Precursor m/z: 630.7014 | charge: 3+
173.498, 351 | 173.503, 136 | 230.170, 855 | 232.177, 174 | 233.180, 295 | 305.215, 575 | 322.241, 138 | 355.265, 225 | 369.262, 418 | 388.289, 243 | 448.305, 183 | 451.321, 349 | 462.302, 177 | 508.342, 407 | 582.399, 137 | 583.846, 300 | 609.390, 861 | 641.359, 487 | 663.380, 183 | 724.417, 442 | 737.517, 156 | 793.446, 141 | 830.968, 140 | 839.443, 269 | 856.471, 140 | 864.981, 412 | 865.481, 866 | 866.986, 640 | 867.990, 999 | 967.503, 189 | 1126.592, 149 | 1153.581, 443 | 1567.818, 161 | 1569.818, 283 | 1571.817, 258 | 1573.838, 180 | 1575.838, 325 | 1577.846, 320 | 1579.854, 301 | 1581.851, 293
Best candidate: [TMTpro]-K[TMTpro]WQDDTGK[TMTpro] [0.99]
Modified residues: a TMTpro tag on the N-terminus, a TMTpro tag on K1 and a TMTpro tag on K8
Calculated monoisotopic mass: 1889.0828 Da
Precursor error: -0.3 ppm
Matched intensity: 37%
Organism: Rattus norvegicus
Stretches of unproven order: none
Ions assigned: [(609.39, "y3"), (305.22, "cleaved tag"), (641.36, "b5++"), (1153.58, "y7"), (724.42, "y4"), (369.26, "b1++"), (508.34, "y2"), (451.32, "y1"), (583.85, "b4++"), (839.44, "y5"), (967.50, "y6"), (462.30, "b2++"), (737.52, "b1")]

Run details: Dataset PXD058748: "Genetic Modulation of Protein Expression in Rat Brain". The sample was obtained from Rattus norvegicus. Sample details: material: whole brain. Proteolysis: trypsin. Acquisition: HCD on Orbitrap Fusion.